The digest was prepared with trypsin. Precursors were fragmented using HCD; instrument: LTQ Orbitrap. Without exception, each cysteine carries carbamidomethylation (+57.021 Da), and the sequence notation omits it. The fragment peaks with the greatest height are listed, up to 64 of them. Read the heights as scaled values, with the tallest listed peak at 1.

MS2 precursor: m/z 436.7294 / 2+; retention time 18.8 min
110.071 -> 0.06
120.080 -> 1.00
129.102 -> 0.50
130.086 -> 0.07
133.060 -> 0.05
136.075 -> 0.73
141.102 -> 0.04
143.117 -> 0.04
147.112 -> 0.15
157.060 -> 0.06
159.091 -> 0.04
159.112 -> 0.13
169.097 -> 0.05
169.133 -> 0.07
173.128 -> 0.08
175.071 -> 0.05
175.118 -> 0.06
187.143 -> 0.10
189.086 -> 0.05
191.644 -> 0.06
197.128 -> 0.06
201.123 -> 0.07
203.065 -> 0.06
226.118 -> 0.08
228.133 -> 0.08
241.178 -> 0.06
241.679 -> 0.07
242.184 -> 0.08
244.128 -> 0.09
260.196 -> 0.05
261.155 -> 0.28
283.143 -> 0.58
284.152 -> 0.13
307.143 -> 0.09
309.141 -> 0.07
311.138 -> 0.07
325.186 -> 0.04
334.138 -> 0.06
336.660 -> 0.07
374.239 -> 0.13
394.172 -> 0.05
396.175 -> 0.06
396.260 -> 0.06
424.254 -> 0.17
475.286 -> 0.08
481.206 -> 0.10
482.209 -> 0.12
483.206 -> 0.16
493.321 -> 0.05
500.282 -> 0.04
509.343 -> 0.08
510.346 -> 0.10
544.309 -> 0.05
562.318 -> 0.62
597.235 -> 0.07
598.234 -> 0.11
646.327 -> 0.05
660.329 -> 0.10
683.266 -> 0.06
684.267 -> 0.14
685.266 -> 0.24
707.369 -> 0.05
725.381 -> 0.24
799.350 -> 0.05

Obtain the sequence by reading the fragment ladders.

From precursor m/z 436.7294 and charge 2+, the neutral mass comes to 871.444 Da.

Take water plus a proton (19.018) as the start and read the y series from the C-terminus:
y1 147.112: +128.094 = K
y2 261.155: +114.043 = N
y3 374.239: +113.084 = L/I
y4 475.286: +101.047 = T
y5 562.318: +87.032 = S
y6 725.381: +163.063 = Y
From the end of the y ladder to the whole peptide (MH+): 147.07 = F

Peptide: FYSTLNK | calculated mass: 871.444 Da. The masses do not tell L from I, so that choice is not read from the ladders.

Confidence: 0.99
Peaks accounted for: 120.08: F immonium, 129.10: y1-18, 130.09: y1-17, 136.08: Y immonium, 147.11: y1, 189.09: internal ST, 228.13: internal LN, 244.13: y2-17, 261.16: y2, 283.14: a2, 311.14: b2, 374.24: y3, 475.29: y4, 481.21: b4-18, 544.31: y5-18, 562.32: y5, 707.37: y6-18, 725.38: y6